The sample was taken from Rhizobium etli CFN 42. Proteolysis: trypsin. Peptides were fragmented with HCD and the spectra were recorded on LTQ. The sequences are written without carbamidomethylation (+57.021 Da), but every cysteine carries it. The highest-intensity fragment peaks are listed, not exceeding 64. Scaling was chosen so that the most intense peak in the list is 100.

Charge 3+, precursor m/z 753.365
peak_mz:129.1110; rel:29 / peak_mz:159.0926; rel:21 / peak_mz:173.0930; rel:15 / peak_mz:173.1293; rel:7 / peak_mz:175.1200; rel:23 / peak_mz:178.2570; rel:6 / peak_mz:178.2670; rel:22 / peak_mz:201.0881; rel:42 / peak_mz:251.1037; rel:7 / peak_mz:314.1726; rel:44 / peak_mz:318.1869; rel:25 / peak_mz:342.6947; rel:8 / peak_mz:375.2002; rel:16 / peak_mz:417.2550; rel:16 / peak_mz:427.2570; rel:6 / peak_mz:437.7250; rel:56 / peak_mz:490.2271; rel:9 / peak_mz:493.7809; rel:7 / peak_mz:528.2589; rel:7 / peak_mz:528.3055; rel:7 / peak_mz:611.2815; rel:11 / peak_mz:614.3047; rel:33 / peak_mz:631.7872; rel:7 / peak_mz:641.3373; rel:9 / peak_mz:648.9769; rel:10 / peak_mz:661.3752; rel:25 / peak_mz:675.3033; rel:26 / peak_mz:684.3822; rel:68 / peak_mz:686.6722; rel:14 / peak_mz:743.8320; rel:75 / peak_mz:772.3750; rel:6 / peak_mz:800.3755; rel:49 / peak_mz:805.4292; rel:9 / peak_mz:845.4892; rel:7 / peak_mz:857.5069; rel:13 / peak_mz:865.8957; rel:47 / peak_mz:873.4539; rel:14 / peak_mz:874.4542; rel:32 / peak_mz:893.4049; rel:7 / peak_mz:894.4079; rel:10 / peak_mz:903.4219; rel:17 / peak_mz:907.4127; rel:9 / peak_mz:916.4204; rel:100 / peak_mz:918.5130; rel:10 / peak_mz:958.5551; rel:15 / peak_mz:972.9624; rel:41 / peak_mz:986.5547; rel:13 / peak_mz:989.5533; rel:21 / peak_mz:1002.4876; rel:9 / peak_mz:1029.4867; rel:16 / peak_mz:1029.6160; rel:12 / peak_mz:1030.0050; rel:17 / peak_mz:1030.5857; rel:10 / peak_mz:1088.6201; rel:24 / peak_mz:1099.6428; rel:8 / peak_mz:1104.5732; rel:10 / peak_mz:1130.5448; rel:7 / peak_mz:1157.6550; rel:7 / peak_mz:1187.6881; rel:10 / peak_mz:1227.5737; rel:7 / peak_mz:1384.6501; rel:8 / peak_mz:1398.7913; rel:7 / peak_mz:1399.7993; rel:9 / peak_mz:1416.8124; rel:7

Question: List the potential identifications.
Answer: AELLTMIHSSGEDLRDDAER [firm]

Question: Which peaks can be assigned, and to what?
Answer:
| m/z | ion |
|---|---|
| 916.4204 | y16²⁺ |
| 743.8320 | y13²⁺ |
| 437.7250 | y7²⁺ |
| 800.3755 | y14²⁺ |
| 865.8957 | y15²⁺ |
| 314.1726 | b3 |
| 201.0881 | b2 |
| 972.9624 | y17²⁺ |
| 675.3033 | y12²⁺ |
| 175.1200 | y1 |
| 375.2002 | y3 |
| 173.0930 | a2 |
| 686.6722 | y18³⁺ |
| 648.9769 | y17³⁺ |
| 641.3373 | b6-H2O |
| 907.4127 | y16-H2O²⁺ |
| 490.2271 | y4 |
| 1384.6501 | b13 |
| 528.3055 | b5 |
| 631.7872 | y11²⁺ |
| 427.2570 | b4 |